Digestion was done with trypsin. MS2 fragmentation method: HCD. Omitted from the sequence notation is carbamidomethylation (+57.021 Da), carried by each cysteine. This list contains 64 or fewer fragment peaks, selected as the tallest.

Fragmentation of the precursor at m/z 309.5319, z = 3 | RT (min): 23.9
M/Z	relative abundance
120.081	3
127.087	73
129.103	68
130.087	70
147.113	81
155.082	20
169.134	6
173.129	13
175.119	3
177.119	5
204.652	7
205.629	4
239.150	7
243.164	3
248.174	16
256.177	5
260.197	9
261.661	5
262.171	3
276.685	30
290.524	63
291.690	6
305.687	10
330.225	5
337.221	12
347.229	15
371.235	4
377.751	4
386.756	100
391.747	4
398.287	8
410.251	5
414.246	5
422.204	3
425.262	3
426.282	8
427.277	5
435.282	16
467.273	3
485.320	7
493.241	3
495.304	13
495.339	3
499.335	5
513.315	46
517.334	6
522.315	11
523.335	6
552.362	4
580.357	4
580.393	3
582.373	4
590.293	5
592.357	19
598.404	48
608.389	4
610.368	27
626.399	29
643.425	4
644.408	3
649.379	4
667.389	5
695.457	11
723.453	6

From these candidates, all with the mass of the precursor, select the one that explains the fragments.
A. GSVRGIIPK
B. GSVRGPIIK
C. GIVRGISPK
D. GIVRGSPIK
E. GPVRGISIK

E; GPVRGISIK.

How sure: near certain, 99%
Peak labels:
127.087 a2
129.103 y1-H2O
130.087 y1-NH3
147.113 y1
155.082 b2
205.629 b4 2+
256.177 int. VR
260.197 y2
290.524 y8 3+
337.221 y6 2+
347.229 y3
377.751 y7-H2O 2+
386.756 y7 2+
410.251 b4
414.246 int. RGIS
426.282 int. VRGI
435.282 y8 2+
467.273 b5
517.334 y5
523.335 int. PVRGI
552.362 a6
580.357 b6
610.368 int. PVRGIS
649.379 b7-H2O
667.389 b7